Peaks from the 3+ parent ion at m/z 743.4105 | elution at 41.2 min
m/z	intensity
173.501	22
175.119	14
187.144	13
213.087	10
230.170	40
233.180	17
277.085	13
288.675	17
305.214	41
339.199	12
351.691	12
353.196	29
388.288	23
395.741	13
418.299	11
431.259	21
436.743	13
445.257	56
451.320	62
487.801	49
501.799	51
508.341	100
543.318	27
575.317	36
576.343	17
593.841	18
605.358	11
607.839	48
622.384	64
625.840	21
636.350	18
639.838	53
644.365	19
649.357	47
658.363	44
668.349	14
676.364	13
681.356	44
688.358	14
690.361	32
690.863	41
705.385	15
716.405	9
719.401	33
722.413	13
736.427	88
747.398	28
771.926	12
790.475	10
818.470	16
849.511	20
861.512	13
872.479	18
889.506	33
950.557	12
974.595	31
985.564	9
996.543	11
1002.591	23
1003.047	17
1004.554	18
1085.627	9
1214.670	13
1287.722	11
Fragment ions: {"internal-M[+15.9949]E": 277.085, "b2^2": 288.675, "intact tag": 305.214, "b3^2": 353.196, "b5-17^2": 436.743, "b5^2": 445.257, "y1": 451.320, "b6^2": 501.799, "y2": 508.341, "b7^2": 575.317, "b2": 576.343, "y3-17": 605.358, "y3": 622.384, "b8^2": 639.838, "b9-18^2": 681.356, "b3-17": 688.358, "b9^2": 690.361, "b9^2 iso1": 690.863, "b3": 705.385, "y4-17": 719.401, "y4": 736.427, "a4": 790.475, "b4": 818.470, "y5": 849.511, "a5": 861.512, "b5-17": 872.479, "b5": 889.506, "y6": 950.557, "a6": 974.595, "b6-17": 985.564, "b6": 1002.591, "b7-64": 1085.627, "b8-64": 1214.670}
Ranked matches:
1) [+304.2071]-RDEIAIM[+15.9949]ETINNGK[+304.2071] - near certain
Modified residues: a TMTpro tag on the N-terminus, oxidation on M7 and a TMTpro tag on K14; Precursor error: -1.4 ppm; Matched intensity: 62%; Backbone bonds with an ion: 12 of 13; From protein: 4-trimethylaminobutyraldehyde dehydrogenase (Aldh9a1, Q9JLJ3); Location: 88-101; Organism: Rattus norvegicus; Order not shown by the fragments: R1-D2

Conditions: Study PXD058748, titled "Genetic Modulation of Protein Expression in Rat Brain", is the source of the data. Organism: Rattus norvegicus. The sample: material: whole brain. The protease here was trypsin. The peptide ions were fragmented by HCD; the mass spectrometer was Orbitrap Fusion.